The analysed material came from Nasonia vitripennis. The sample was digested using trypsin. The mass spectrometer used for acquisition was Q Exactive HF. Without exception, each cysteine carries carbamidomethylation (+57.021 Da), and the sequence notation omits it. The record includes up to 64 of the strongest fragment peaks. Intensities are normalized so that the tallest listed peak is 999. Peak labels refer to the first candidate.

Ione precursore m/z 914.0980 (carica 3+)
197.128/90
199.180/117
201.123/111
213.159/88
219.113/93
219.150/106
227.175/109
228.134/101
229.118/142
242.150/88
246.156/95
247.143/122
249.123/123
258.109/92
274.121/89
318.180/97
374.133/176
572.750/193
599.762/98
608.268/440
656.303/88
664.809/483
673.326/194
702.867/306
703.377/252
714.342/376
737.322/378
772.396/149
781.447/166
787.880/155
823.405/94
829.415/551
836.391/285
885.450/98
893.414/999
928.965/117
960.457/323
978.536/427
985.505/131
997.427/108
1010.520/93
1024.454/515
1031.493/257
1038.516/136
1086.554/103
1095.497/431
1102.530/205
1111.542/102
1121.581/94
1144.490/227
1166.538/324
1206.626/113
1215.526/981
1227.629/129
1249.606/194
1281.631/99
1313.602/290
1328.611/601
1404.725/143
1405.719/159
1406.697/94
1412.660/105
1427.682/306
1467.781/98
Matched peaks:
* 201.123 = internal LD-CO
* 213.159 = internal VL
* 219.113 = internal FA
* 219.150 = internal VF-CO
* 229.118 = internal LD
* 246.156 = y2
* 247.143 = internal VF
* 274.121 = internal AAM
* 318.180 = internal VFA
* 572.750 = b10++
* 599.762 = b11-NH3++
* 608.268 = b11++
* 656.303 = b12-NH3++
* 664.809 = b12++
* 673.326 = y6-CH4SO
* 714.342 = b13++
* 737.322 = y6
* 772.396 = y7-CH4SO
* 787.880 = b14++
* 823.405 = b15++
* 829.415 = y8-CH4SO
* 836.391 = y7
* 893.414 = y8
* 960.457 = y9-CH4SO
* 997.427 = b9
* 1024.454 = y9
* 1031.493 = y10-CH4SO
* 1095.497 = y10
* 1102.530 = y11-CH4SO
* 1144.490 = b10
* 1166.538 = y11
* 1215.526 = b11
* 1249.606 = y12-CH4SO
* 1313.602 = y12
* 1328.611 = b12
* 1412.660 = y13
* 1427.682 = b13
Putative peptide: SVLDSHEDNFAIVFAAMGVNM[Oxidation]ETAR
Confidence: confident
Mods: oxidation on M21
Formula: C117H182N32O40S2
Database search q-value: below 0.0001
Protein: Vacuolar proton pump subunit B (A0A7M7QG82)
Location: 203-227
Taxon: Nasonia vitripennis